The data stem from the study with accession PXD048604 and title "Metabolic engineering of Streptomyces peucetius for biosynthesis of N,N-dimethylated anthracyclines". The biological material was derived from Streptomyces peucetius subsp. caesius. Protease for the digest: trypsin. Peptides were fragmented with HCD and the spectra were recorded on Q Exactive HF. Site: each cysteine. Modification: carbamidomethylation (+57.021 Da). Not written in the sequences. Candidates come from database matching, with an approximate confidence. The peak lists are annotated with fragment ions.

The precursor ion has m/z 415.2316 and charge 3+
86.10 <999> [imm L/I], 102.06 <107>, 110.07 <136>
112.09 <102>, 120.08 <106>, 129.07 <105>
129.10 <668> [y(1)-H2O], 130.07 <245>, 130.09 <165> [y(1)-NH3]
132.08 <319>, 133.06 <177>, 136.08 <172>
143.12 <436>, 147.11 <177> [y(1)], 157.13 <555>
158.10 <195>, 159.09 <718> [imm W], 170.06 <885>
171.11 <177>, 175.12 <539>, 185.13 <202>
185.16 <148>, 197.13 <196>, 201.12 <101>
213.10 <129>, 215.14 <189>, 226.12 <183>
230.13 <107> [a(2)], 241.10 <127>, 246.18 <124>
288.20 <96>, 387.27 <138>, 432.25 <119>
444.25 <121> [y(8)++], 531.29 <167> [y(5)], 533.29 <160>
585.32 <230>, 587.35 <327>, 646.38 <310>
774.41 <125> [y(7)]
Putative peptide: WAVLDKAQANK
Match probability: 90%
Other candidates: n/a
Modifications: none
Formula: C56H90N16O16
Calculated mass: 1242.6721 Da
Residues the ladder does not order: W1-V3, D5-K6, A7-N10